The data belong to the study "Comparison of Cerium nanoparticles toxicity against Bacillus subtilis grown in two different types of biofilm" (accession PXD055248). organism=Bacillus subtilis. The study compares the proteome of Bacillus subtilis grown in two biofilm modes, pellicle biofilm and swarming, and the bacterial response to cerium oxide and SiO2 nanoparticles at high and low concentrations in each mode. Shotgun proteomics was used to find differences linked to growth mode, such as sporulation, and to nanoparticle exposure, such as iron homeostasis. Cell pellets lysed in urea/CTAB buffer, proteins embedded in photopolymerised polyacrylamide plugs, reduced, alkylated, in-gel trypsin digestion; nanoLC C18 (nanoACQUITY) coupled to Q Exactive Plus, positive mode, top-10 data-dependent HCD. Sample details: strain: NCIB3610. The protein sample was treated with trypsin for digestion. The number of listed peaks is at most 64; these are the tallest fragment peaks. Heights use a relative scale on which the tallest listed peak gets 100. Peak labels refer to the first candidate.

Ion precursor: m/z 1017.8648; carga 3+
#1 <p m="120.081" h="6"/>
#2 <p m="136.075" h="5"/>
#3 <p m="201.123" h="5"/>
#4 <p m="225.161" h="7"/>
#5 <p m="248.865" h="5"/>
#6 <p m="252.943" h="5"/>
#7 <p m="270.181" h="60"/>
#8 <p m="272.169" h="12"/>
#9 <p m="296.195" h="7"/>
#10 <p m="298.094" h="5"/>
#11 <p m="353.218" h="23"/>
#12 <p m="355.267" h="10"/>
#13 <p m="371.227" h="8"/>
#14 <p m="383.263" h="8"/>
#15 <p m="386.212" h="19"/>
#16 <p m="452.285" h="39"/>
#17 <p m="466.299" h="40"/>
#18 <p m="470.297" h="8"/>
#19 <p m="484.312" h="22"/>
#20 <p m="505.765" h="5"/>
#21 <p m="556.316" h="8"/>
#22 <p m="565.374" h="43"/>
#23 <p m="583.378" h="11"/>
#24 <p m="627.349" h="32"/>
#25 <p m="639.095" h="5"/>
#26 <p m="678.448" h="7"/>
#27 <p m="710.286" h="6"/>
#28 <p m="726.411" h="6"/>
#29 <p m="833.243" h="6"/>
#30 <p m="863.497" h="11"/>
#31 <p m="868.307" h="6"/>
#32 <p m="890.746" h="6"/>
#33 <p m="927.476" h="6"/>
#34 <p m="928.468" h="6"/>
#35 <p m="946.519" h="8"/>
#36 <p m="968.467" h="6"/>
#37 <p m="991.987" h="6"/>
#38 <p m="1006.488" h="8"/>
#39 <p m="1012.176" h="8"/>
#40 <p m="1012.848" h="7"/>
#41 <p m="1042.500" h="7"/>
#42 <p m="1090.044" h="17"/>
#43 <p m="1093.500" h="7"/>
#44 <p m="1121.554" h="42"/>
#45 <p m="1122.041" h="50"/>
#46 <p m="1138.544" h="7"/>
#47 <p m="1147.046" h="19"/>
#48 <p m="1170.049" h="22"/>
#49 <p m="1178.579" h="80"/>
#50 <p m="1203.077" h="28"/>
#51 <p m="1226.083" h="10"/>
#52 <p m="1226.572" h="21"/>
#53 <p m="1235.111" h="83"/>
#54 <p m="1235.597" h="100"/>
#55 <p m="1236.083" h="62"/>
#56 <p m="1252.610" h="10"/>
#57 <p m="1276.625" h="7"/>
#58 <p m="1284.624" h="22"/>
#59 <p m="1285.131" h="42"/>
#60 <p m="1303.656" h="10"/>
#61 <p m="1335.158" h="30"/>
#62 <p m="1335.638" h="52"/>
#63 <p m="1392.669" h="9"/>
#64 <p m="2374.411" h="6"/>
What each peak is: 1235.111 y23(2+), 1178.579 y22(2+), 270.181 b3, 565.374 b6-H2O, 1285.131 y24(2+) M+1, 1121.554 y21(2+), 466.299 b5-H2O, 627.349 y6, 1335.158 y25(2+), 1284.624 y24(2+), 484.312 b5, 1170.049 y22-NH3(2+), 1226.572 y23-NH3(2+), 386.212 y3, 272.169 y2, 583.378 b6, 863.497 y8, 1226.083 y23-H2O(2+), 355.267 a4, 556.316 y5, 383.263 b4, 371.227 internal GVLT, 1012.176 parent-NH3(3+), 946.519 y9-CH4SO, 1042.500 y19(2+), 678.448 b7-H2O, 991.987 y18(2+), 505.765 y9(2+), 201.123 internal TV
Proposed peptides:
1. IGVLTVLNGTTDEETAKDIAM[Oxidation]HVAAVNPR [0.99]
Modifications: oxidation on M21; Molecular formula: C130H219N37O45S; Calculated monoisotopic mass: 3050.5706 Da; Share of listed intensity explained: 55%; Bond coverage: 14 of 28; Protein: Elongation factor Ts (tsf, P80700); Location: 162-190; Precursor neutral mass: 3050.573 Da; Order not fixed by the main ion series: I1-V3, G9-T10, D12-A20, H22-V23, A25-V26, P28-R29